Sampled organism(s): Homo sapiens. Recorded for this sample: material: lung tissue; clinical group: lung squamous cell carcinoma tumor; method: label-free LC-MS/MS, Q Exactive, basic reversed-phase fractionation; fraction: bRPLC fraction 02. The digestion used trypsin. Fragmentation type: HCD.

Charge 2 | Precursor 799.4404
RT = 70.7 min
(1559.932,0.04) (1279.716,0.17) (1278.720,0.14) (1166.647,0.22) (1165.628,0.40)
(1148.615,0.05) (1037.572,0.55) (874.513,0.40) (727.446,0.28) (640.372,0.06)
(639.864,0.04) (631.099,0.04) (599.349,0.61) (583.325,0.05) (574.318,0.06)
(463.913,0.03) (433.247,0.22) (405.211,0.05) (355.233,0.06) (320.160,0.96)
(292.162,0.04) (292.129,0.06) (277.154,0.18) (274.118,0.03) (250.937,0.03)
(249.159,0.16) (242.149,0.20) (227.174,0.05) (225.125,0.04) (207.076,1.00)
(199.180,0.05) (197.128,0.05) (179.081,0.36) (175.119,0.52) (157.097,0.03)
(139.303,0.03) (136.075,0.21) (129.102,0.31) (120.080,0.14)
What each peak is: 175.119: y1 +R, 599.349: y5, 727.446: y6 +K, 874.513: y7 +F, 1037.572: y8 +Y, 1165.628: y9 +Q, 583.325: y9 2+, 1278.720: y10 +L, 639.864: y10 2+, 207.076: b1 +[Carbamyl]-Y, 320.160: b2 +L, 433.247: b3 +L, 1148.615: y9-NH3, 574.318: y9-H2O 2+, 179.081: a1, 292.162: a2, 197.128: int. PV, 199.180: int. LL-CO, 227.174: int. LL, 242.149: int. LQ, 292.129: int. QY, 355.233: int. LLQ, 405.211: int. LQY, 120.080: imm. F, 136.075: imm. Y, 640.372: y10 2+ M+1, 1279.716: y10 M+1
Leading candidate: [Carbamyl]-YLLQYFKPVIDR (confident)
PTMs: carbamylation on the N-terminus; Formula: C77H116N18O19; Error: -0.1 ppm; Matched intensity: 86%; Protein: Endoplasmic reticulum aminopeptidase 2 (ERAP2, Q6P179); Protein positions: 725-736; Species: Homo sapiens